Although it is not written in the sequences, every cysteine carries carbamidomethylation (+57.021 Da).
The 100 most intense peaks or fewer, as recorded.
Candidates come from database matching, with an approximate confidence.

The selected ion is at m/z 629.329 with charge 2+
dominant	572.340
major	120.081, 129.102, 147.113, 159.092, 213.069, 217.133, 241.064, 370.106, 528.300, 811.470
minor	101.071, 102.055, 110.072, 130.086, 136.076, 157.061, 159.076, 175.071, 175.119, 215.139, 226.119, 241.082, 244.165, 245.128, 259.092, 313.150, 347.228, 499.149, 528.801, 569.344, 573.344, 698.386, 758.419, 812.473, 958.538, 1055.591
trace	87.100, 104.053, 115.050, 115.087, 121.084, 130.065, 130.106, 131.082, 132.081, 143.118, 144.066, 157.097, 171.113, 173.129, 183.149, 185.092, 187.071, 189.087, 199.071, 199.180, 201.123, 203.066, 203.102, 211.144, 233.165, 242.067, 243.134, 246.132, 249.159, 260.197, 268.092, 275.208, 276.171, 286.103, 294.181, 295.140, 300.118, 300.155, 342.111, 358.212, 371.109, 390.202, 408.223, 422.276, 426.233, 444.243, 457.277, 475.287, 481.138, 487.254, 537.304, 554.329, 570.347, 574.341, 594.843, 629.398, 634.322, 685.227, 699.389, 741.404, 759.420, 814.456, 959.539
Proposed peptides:
#1 SDPFLEFFKK, 99%
Chemical formula: C62H88N12O16
Bond coverage: 8 of 9
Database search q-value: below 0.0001
Protein: Cpne1 protein (CPNE1, E6ZGF6)
Location: 30-39
Stretches of unproven order: S1-D2
Ion assignments:
ion	m/z
y1	147.11
y2	275.21
y3	422.28
y4	569.34
y5	698.39
y6	811.47
y7	958.54
y8	1055.59
y8++	528.30
b2	203.07
b3	300.12
y1-H2O	129.10
y1-NH3	130.09
a2	175.07
internal-PFL	358.21
internal-FLE	390.20
internal-PFLE	487.25
internal-PFLEF	634.32
imm E	102.06
imm F	120.08
imm F isotope	121.08
y1-H2O isotope	130.11
y8++ isotope	528.80
y4 isotope	570.35
y5 isotope	699.39
y6 isotope	812.47
y7 isotope	959.54

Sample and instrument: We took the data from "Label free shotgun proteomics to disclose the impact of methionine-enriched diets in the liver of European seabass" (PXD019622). Organism of origin: Dicentrarchus labrax. Sample conditions: material: liver; time: 85 days of feeding. The proteins had been digested by trypsin. Instrument for these spectra: Q Exactive.